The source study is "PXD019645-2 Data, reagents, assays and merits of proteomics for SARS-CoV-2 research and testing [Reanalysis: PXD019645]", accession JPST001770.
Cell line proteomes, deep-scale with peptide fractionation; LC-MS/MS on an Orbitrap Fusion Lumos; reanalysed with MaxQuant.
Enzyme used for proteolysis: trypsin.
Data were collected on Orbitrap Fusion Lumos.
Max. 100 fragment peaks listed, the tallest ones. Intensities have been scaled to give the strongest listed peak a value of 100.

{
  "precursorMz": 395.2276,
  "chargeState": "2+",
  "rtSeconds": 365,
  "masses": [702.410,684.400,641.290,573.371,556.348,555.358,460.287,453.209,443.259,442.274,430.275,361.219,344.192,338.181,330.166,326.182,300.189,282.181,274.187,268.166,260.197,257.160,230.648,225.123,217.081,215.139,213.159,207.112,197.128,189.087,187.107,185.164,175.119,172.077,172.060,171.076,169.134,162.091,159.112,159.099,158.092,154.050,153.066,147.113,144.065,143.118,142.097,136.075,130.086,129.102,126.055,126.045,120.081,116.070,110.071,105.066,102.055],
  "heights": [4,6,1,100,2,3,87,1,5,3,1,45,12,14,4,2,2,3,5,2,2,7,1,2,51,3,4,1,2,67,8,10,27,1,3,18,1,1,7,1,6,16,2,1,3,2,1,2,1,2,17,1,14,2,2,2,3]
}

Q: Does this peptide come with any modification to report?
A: No modification to report.

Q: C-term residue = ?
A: Arginine, symbol R.

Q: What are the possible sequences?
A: {"SEIVSVR": "99%"}

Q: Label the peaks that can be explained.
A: 102.055 immonium E, 158.092 y1-NH3, 159.112 internal VS-CO, 175.119 y1, 185.164 internal IV-CO, 187.107 internal VS, 189.087 a2, 213.159 internal IV, 217.081 b2, 230.648 y4++, 257.160 y2-NH3, 274.187 y2, 282.181 internal IVS-H2O, 300.189 internal IVS, 330.166 b3, 344.192 y3-NH3, 361.219 y3, 442.274 y4-H2O, 443.259 y4-NH3, 460.287 y4, 555.358 y5-H2O, 556.348 y5-NH3, 573.371 y5, 684.400 y6-H2O, 702.410 y6

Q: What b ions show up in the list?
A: b2 and b3.

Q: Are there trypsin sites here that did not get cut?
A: It has none.

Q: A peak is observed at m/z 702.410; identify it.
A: Peak at m/z 702.410, assigned y6: the last 6 residues (EIVSVR), charge 1+.